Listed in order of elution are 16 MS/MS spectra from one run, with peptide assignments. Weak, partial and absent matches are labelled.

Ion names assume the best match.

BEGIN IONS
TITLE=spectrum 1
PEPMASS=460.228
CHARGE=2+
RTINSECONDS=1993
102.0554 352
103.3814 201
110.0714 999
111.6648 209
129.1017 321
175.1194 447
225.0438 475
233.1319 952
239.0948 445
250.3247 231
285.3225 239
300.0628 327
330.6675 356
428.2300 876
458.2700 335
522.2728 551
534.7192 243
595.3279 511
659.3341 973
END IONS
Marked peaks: no ion series assigned
Leading candidate: not identified

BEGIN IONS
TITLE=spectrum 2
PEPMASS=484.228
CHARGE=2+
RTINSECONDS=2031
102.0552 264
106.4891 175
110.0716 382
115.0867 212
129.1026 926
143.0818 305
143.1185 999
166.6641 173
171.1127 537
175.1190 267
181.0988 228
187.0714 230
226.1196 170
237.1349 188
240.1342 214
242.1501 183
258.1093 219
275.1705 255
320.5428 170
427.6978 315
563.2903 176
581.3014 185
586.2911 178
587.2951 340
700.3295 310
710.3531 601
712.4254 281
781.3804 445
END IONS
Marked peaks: {"a1": 102.0552, "y1": 175.1190, "b2": 187.0714, "b3": 258.1093, "y4-H2O": 563.2903, "y4": 581.3014, "y5": 710.3531, "y6": 781.3804}
Leading candidate: EGAEKDYR (65%)

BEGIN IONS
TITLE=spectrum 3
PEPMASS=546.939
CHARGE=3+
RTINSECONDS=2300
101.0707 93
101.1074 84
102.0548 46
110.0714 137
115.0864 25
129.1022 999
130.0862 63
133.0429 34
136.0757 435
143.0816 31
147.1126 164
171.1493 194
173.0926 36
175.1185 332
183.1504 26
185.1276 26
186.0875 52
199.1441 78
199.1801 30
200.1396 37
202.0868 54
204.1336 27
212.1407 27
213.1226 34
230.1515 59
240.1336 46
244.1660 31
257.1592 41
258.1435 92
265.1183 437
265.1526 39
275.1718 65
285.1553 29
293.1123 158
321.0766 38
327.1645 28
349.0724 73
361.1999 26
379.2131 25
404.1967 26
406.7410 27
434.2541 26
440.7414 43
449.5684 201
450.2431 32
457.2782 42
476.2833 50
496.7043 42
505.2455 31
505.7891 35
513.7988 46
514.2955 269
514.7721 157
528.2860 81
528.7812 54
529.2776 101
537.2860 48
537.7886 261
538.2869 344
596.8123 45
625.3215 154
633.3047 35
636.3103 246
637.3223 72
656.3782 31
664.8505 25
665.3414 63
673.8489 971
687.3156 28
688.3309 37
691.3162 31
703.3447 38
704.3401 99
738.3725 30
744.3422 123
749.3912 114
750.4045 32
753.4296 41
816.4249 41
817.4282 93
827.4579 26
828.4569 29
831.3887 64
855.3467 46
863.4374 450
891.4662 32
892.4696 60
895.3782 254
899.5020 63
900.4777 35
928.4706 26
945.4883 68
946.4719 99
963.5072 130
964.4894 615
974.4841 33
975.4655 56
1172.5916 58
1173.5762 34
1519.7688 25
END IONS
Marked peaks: {"imm E": 102.0548, "imm H": 110.0714, "imm Y": 136.0757, "y1": 175.1185, "a2": 265.1183, "b2": 293.1123, "y7^2": 406.7410, "y12^3": 449.5684, "y9^2": 528.2860, "y10^2": 596.8123, "y11^2": 625.3215, "y6": 656.3782, "y12-H2O^2": 664.8505, "y12-NH3^2": 665.3414, "y12^2": 673.8489, "y13^2": 738.3725}
Leading candidate: YEPGHNERPAVVDR (98%)
Chemical formula: C70H107N23O23
Calculated mass: 1637.7910 Da
Order taken from the database: N6-E7, P9-D13
Another precursor seems to contribute: KTNLC(+57.02)TSIR, 2+, precursor 546.80. Ions: b2 230.1515, b4 457.2782, y4 476.2833, y5 636.3103, y7 863.4374, y8 964.4894

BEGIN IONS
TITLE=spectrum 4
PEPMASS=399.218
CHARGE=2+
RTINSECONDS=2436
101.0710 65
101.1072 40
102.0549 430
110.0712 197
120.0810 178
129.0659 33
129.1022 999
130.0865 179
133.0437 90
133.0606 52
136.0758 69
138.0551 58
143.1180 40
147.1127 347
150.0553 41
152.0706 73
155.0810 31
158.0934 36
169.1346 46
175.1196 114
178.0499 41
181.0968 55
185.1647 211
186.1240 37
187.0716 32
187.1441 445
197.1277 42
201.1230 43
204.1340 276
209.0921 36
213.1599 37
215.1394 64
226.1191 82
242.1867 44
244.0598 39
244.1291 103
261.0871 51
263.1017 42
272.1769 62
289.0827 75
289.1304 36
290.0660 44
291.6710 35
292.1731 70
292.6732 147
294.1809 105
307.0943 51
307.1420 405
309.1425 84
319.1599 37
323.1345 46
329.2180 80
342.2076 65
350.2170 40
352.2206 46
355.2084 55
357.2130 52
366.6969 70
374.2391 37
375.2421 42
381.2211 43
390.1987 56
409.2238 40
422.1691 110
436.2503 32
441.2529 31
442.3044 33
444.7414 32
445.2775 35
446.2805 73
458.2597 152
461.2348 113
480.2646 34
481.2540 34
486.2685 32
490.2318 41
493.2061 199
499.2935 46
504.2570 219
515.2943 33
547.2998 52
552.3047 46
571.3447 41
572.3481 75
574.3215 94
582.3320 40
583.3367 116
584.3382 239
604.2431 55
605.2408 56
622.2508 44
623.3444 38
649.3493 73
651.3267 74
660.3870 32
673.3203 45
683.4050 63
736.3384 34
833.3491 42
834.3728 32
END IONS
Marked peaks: no ion series assigned
Leading candidate: unknown
A peptide near this m/z would explain some peaks: TLKDIEADC(+57.02)K, 3+, precursor 398.20. Ions: y1 147.1127, b2 215.1394, y2 307.1420, y3 422.1691, b4 458.2597, y4 493.2061, b5 571.3447, y5 622.2508

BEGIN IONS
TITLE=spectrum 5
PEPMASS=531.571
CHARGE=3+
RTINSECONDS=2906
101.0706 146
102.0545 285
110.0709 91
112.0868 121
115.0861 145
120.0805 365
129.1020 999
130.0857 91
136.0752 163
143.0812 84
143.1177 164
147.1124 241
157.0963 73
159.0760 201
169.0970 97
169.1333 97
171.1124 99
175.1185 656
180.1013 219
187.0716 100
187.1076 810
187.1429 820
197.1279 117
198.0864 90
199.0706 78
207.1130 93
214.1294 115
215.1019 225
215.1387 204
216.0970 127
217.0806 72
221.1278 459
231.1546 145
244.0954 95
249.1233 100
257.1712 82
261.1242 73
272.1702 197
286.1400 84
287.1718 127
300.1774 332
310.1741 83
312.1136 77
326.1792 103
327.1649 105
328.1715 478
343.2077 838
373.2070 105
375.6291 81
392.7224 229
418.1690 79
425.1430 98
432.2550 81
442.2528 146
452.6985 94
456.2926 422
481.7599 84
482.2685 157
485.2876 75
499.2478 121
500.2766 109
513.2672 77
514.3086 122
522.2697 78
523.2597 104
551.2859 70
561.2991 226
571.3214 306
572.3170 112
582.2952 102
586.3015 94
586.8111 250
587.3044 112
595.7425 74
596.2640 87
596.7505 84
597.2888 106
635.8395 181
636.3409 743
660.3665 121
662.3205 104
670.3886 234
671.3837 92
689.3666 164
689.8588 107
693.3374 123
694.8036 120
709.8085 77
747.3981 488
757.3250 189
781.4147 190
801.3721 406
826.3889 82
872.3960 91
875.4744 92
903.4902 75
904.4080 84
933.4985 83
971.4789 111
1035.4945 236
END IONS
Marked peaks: no ion series assigned
Leading candidate: no confident match

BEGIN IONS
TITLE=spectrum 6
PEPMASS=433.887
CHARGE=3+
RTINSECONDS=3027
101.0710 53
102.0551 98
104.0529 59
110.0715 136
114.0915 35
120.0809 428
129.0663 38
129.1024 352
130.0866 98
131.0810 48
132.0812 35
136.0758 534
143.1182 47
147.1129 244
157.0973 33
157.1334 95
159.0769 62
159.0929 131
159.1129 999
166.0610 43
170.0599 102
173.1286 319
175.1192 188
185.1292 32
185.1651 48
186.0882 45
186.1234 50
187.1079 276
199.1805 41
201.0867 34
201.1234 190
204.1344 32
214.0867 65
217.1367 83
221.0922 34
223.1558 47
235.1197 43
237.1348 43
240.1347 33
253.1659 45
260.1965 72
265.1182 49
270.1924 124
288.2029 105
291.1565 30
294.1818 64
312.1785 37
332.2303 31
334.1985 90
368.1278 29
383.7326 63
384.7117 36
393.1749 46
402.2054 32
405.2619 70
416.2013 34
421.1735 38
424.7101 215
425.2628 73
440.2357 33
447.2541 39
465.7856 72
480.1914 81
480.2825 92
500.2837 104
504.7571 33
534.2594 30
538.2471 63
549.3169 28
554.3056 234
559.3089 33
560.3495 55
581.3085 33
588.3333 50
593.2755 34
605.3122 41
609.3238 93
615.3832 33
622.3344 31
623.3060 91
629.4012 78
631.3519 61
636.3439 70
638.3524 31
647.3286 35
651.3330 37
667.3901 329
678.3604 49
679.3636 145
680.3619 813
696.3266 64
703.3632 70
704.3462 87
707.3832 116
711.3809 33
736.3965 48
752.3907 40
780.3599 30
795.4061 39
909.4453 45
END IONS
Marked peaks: no ion series assigned
Leading candidate: no peptide assigned

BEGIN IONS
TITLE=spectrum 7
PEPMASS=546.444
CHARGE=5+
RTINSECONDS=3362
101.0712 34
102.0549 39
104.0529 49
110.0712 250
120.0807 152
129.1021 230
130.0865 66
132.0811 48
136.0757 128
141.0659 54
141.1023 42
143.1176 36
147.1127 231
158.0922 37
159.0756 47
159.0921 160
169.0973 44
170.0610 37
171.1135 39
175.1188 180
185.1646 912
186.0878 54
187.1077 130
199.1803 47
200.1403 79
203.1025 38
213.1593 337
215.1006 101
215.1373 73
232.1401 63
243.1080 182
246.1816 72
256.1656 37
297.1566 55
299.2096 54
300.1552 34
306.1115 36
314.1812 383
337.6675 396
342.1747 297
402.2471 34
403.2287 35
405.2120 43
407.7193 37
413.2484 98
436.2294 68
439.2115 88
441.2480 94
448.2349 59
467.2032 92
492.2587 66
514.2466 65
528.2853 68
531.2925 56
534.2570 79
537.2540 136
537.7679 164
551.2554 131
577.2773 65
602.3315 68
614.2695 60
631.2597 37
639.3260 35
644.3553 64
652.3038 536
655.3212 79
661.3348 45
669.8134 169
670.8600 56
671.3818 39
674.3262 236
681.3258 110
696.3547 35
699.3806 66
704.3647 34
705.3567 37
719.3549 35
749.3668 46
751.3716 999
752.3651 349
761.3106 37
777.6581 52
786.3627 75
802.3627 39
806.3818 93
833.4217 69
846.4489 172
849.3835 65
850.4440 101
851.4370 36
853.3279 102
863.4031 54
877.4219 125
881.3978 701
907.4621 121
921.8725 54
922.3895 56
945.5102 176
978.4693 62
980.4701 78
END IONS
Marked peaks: {"imm E": 102.0549, "imm H": 110.0712, "imm Y": 136.0757, "y1-NH3": 158.0922, "imm W": 159.0921, "y1": 175.1188, "a2": 185.1646, "b2": 213.1593, "y5^2": 337.6675, "y3": 448.2349, "b4": 528.2853, "y9^2": 534.2570, "y4": 577.2773, "y10^2": 614.2695, "y5": 674.3262, "y8-H2O": 978.4693}
Leading candidate: LVWENNREC(+57.02)YHC(+57.02)AANHPELC(+57.02)R (90%)
Chemical formula: C114H170N38O35S3
Calculated mass: 2727.1853 Da
Order taken from the database: L1-V2, W3-E4, N5-H11, A13-H16, L19-C20

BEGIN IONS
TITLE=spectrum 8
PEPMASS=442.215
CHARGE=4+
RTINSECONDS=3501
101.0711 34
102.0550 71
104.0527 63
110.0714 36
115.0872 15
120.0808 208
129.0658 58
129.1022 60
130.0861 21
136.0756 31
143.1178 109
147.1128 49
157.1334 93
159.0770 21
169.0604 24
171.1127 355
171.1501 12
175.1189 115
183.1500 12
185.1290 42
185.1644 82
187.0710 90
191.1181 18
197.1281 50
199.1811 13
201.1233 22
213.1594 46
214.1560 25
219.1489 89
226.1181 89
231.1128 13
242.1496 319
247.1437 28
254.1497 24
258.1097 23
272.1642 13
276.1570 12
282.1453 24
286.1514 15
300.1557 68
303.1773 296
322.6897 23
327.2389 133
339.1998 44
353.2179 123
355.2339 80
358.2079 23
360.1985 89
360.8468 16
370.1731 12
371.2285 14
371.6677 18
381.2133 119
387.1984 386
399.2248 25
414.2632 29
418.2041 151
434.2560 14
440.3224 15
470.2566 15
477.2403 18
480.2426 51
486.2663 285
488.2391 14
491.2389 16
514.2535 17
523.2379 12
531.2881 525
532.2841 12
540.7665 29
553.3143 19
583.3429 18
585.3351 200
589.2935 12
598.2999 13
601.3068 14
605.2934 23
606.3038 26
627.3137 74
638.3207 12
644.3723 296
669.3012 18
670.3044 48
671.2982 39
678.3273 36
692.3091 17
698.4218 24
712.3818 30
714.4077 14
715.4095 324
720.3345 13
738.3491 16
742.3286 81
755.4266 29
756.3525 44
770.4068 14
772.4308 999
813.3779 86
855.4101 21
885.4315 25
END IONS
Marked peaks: {"imm Q": 101.0711, "imm E": 102.0550, "imm M": 104.0527, "imm H": 110.0714, "imm F": 120.0808, "y1": 175.1189, "a2": 219.1489, "b2": 247.1437, "y2-NH3": 286.1514, "y2": 303.1773, "y3": 360.1985, "b8^2": 488.2391, "y4": 491.2389, "y7": 692.3091}
Leading candidate: VFDLHPHEVSGGMGQR (90%)
Chemical formula: C76H116N24O23S
Calculated mass: 1764.8366 Da
Order taken from the database: V1-F2, D3-E8, S10-G12

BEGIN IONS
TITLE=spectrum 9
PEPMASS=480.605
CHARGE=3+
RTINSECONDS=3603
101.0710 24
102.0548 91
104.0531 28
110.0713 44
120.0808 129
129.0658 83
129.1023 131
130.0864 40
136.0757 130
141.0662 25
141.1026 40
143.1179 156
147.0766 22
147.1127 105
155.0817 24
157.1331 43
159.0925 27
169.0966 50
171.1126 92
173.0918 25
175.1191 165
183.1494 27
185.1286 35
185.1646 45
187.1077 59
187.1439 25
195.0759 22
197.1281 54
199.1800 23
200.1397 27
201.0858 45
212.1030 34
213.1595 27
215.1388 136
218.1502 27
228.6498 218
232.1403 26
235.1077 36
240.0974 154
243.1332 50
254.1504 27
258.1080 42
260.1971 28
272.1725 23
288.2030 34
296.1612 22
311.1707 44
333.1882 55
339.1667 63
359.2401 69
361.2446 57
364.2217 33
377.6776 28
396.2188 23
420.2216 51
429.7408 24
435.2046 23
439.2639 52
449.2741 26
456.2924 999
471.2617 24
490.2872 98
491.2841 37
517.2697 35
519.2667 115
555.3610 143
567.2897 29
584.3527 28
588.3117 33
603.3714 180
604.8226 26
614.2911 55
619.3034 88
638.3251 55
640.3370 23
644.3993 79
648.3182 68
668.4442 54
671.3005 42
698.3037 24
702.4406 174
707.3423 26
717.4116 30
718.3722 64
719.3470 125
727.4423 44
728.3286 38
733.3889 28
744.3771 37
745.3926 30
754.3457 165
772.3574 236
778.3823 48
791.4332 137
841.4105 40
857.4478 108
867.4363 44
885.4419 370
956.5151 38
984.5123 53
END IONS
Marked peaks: {"imm E": 102.0548, "b2-NH3^2": 120.0808, "y1": 175.1191, "y4^2": 228.6498, "y2": 288.2030, "y3": 359.2401, "b7-H2O^2": 377.6776, "y4-NH3": 439.2639, "y4": 456.2924, "y5": 555.3610, "b5": 614.2911, "y6": 668.4442, "b7-H2O": 754.3457, "b7": 772.3574, "a8": 857.4478, "b8-H2O": 867.4363, "b8": 885.4419, "a9": 956.5151, "b9": 984.5123}
Leading candidate: VRNEDGTLVPAIR (99%)
Chemical formula: C61H106N20O20
Calculated mass: 1438.7892 Da
Order taken from the database: V1-D5, G6-T7

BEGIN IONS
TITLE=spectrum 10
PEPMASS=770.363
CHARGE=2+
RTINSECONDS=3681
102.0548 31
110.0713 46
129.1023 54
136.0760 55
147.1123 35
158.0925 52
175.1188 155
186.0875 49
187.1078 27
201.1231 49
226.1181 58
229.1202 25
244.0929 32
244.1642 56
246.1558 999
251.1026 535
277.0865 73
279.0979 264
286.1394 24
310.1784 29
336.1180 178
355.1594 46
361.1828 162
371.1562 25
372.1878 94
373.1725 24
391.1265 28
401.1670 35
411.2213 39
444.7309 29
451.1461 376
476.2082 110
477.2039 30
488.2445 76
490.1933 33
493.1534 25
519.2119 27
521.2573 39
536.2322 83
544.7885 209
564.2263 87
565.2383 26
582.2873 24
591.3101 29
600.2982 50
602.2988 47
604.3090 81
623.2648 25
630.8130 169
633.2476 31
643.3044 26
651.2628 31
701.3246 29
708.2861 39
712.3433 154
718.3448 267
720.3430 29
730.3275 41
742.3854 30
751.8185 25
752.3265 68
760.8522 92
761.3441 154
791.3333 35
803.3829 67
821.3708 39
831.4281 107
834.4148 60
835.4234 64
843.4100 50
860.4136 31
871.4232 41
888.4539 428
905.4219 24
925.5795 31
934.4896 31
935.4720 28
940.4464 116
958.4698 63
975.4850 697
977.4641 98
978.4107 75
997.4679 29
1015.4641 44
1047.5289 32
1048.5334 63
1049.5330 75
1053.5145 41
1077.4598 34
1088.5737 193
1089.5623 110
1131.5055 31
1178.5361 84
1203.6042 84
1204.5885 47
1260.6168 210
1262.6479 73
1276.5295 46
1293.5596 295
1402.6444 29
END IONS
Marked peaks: no ion series assigned
Leading candidate: unidentified
A peptide near this m/z would explain some peaks: DYGDLSGLNKDDAR, 2+, precursor 769.85. Ions: y1 175.1188, y2 246.1558, b2 279.0979, b3 336.1180, y3 361.1828, b4 451.1461, y4 476.2082, b5 564.2263, y5 604.3090, b6 651.2628, b7 708.2861, y6 718.3448, b8 821.3708, y7 831.4281, y8 888.4539, y9 975.4850, y10 1088.5737, b11 1178.5361, y11 1203.6042, y12 1260.6168, b12 1293.5596

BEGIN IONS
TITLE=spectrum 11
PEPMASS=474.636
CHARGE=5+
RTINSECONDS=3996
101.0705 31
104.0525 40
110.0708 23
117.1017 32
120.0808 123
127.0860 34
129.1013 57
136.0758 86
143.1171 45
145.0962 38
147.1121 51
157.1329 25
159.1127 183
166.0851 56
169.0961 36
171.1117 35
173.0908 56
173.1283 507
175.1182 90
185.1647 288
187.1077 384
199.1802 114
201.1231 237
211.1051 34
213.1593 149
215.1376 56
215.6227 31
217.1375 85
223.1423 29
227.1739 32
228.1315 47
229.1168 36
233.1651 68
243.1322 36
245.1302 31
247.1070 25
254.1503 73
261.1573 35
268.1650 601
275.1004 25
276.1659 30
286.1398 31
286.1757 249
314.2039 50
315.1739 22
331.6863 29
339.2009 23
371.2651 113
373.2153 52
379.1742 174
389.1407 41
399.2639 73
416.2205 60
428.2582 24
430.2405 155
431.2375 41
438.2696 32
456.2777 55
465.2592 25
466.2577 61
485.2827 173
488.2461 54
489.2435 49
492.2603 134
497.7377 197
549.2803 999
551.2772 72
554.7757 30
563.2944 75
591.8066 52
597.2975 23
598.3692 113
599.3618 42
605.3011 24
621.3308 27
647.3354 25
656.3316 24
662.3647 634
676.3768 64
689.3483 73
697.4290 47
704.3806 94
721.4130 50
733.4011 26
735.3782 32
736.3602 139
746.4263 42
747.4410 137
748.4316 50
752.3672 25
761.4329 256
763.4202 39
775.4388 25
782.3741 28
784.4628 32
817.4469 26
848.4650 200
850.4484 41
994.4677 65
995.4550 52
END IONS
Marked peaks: {"imm Q": 101.0705, "imm M": 104.0525, "imm H": 110.0708, "imm F": 120.0808, "imm Y": 136.0758, "y1": 175.1182, "b2-NH3": 211.1051, "y4^2": 215.6227, "b2": 228.1315, "y2": 276.1659, "y3": 373.2153, "y4": 430.2405, "y7": 763.4202, "y8": 850.4484, "y18^2": 994.4677}
Leading candidate: VQGPDGKEHFVHMGSYGIGPTR (60%)
Another precursor seems to contribute: VSVIGIGM(+15.99)R, 2+, precursor 474.27. Ions: b2 187.1077, b3 286.1757, y3 379.1742, b5 456.2777, y4 492.2603, y5 549.2803, y6 662.3647, y7 761.4329, y8 848.4650

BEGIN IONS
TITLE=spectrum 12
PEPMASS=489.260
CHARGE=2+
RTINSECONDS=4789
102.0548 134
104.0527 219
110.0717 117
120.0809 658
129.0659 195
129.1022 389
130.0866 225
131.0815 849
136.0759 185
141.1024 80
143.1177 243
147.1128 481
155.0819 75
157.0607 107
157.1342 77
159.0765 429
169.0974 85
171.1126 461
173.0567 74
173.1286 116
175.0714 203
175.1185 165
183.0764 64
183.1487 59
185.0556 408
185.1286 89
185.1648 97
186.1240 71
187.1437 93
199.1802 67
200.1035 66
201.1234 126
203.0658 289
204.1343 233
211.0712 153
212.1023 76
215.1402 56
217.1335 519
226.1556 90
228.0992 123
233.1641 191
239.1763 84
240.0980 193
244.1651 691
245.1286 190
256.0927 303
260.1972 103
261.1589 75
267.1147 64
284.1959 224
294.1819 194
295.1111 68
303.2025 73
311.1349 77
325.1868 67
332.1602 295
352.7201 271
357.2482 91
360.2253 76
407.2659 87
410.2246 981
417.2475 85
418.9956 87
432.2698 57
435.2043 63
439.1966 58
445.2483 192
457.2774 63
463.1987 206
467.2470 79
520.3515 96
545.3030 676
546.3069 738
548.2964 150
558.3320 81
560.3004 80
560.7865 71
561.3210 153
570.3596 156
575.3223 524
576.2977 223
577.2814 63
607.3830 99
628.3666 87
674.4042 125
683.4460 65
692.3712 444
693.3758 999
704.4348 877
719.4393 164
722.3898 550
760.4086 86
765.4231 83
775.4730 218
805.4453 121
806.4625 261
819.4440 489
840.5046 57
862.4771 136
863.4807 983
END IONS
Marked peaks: {"imm M": 104.0527, "imm F": 120.0809, "y1-H2O": 129.1022, "y1-NH3": 130.0866, "a2": 131.0815, "y1": 147.1128, "b2": 159.0765, "y2-H2O": 226.1556, "y2": 244.1651, "internal-PFS": 332.1602, "y3": 357.2482, "y7^2": 410.2246, "internal-PFSM": 463.1987, "y5": 575.3223, "y6": 722.3898, "y7": 819.4440}
Leading candidate: SAPFSMLPK (90%)
Chemical formula: C45H72N10O12S
Calculated mass: 976.5052 Da
Order taken from the database: S1-A2, S5-M6

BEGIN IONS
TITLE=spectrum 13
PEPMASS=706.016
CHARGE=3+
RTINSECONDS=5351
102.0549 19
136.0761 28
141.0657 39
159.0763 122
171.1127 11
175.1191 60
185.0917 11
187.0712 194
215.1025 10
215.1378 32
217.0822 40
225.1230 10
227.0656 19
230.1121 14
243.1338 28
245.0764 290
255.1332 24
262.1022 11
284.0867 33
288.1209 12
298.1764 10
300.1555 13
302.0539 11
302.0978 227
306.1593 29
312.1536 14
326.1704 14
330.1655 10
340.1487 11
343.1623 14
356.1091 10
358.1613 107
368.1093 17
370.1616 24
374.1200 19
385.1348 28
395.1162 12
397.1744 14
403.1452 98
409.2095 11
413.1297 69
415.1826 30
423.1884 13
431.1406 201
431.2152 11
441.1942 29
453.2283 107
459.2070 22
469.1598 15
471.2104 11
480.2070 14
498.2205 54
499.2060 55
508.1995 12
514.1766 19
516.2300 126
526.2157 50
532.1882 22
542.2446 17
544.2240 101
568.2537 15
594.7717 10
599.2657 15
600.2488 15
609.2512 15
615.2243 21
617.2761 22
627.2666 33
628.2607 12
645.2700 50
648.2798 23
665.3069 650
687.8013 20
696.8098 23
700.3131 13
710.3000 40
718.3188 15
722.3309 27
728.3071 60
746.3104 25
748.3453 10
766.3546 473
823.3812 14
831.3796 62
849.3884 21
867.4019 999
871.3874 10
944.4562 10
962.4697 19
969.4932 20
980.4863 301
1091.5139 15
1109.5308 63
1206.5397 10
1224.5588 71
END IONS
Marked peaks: no ion series assigned
Leading candidate: unknown
A peptide near this m/z would explain some peaks: GEDELTTPDFMR, 2+, precursor 705.81. Ions: y1 175.1191, b2 187.0712, b3 302.0978, y2 306.1593, b4 431.1406, y3 453.2283, b5 544.2240, y4 568.2537, b6 645.2700, y5 665.3069, y6 766.3546, y7 867.4019, y8 980.4863, y9 1109.5308, y10 1224.5588

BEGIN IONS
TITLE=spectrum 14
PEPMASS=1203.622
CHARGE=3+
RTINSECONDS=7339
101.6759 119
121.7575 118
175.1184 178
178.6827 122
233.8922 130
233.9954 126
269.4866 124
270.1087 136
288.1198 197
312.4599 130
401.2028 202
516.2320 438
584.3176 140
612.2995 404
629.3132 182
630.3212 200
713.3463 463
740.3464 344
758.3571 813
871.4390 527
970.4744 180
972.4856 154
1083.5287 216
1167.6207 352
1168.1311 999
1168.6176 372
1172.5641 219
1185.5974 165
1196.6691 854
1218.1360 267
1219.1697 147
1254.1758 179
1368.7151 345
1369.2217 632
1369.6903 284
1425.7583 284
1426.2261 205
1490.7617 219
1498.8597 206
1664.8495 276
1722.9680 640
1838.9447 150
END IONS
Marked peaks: no ion series assigned
Leading candidate: no confident match

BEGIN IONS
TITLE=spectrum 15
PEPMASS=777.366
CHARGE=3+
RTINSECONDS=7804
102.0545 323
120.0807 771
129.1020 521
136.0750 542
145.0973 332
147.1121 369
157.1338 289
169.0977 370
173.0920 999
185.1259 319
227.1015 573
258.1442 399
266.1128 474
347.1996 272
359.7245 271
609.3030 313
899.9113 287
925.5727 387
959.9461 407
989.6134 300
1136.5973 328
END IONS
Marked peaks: no ion series assigned
Leading candidate: unassigned

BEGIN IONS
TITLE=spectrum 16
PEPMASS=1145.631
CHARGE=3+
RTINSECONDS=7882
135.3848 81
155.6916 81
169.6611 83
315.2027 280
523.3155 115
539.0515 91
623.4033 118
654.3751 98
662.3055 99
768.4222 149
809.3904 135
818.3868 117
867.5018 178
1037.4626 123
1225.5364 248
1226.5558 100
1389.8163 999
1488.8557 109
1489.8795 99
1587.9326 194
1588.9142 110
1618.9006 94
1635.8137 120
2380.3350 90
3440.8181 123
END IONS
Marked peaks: {"y3": 315.2027, "y6": 654.3751, "y7": 768.4222, "b15-H2O^2": 809.3904, "b15^2": 818.3868, "y8": 867.5018, "b11": 1225.5364, "y13": 1389.8163, "y14": 1488.8557, "y15": 1587.9326, "b15": 1635.8137}
Leading candidate: STPYDAEKDFAPISLLVVVPNVLVVNPELPAK (90%)
Chemical formula: C160H256N36O47
Calculated mass: 3433.8749 Da
Order taken from the database: S1-A11, P12-L15, L16-V17, P20-V24, P27-L29, P30-K32

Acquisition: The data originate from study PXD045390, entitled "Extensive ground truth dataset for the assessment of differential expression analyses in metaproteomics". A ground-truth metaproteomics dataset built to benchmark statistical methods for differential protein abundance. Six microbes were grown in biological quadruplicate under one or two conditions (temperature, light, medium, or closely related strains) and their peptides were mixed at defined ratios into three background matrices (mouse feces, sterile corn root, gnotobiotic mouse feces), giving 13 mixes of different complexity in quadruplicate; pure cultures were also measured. Proteins were digested with trypsin. Fragmentation: HCD; instrument: Orbitrap Exploris 480.